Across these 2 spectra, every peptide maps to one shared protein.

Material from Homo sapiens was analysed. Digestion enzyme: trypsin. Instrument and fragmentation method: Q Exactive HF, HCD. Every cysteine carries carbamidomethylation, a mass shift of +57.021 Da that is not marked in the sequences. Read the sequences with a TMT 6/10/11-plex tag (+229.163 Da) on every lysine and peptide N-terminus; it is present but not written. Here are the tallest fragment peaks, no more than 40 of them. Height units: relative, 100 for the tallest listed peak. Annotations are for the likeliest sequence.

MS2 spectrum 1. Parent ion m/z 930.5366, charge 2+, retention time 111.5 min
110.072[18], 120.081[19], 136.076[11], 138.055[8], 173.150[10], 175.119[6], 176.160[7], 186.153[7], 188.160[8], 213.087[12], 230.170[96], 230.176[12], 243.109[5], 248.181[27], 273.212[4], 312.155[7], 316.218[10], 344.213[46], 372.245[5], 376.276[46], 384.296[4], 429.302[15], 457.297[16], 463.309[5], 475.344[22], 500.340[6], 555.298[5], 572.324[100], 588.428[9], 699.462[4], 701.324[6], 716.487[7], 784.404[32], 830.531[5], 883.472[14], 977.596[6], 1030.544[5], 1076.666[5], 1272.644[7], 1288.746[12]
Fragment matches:
120.081	Imm-F
213.087	int DP
230.170	tag ion
243.109	int NQ
312.155	int PDV
316.218	a1+
344.213	b1+
376.276	y1+
429.302	a2+
457.297	b2+
475.344	y2+
555.298	b3-NH3+
572.324	b3+
588.428	y3+
699.462	y4-NH3+
701.324	int PDVFNQ
716.487	y4+
784.404	b5+
830.531	y5+
883.472	b6+
977.596	y6+
1030.544	b7+
1076.666	y7+
1272.644	b9+
1288.746	y9+
Best hit: NLDPDVFNQIVK
Assignment confidence: 0.99
Close rivals: none close

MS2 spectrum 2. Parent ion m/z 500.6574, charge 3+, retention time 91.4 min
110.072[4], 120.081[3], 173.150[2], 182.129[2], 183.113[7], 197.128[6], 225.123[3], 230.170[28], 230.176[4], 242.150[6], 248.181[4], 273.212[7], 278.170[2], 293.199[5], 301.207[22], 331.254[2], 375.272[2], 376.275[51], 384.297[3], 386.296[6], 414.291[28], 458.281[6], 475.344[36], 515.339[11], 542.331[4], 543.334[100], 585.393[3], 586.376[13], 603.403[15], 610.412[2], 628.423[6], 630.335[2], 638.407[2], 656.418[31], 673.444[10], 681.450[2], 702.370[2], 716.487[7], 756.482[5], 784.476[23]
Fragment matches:
230.170	tag ion
242.150	int LQ
273.212	a1+
301.207	b1+
376.275	y1+
386.296	a2+
414.291	b2+
475.344	y2+
515.339	a3+
543.334	b3+
585.393	y3-H2O+
586.376	y3-NH3+
603.403	y3+
628.423	a4+
638.407	b4-H2O+
656.418	b4+
716.487	y4+
756.482	a5+
784.476	b5+
Best hit: AIELQLQVK
Assignment confidence: 0.99
Close rivals: none close

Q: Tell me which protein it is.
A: RNA polymerase II-associated protein 3 (RPAP3, Q9H6T3).

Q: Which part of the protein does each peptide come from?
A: AIELQLQVK (7-15), NLDPDVFNQIVK (585-596).

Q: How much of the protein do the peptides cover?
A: Covered residues: 21/665 (3%).